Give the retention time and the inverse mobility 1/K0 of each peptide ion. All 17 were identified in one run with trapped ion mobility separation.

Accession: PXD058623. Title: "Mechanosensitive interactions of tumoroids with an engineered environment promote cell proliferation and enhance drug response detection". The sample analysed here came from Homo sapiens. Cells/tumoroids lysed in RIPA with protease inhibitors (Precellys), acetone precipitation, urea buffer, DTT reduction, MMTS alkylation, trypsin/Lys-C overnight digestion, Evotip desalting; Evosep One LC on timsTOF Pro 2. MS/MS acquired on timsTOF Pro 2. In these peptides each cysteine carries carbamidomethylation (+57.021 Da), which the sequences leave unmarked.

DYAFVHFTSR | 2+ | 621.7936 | 28.1 min | 0.923
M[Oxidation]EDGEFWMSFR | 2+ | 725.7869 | 36.4 min | 0.956
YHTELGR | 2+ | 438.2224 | 7.7 min | 0.758
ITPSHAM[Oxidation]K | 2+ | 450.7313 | 4.4 min | 0.777
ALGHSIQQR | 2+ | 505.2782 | 6.8 min | 0.833
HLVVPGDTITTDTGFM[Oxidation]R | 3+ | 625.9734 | 26.7 min | 0.921
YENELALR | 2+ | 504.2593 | 18.9 min | 0.844
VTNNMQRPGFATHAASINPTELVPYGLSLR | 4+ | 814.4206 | 35.6 min | 1.057
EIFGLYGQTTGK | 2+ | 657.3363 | 29.3 min | 0.937
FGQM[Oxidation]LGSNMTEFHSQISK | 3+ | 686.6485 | 24.7 min | 0.886
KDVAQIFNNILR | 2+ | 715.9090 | 34.6 min | 0.968
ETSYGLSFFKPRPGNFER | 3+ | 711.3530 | 29.6 min | 0.910
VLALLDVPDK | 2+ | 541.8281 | 33.3 min | 0.852
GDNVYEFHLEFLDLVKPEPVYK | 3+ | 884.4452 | 40.4 min | 1.061
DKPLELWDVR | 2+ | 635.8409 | 30.8 min | 0.907
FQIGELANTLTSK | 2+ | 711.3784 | 35.2 min | 0.972
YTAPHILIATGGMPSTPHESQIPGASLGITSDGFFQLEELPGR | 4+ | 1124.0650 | 40.5 min | 1.118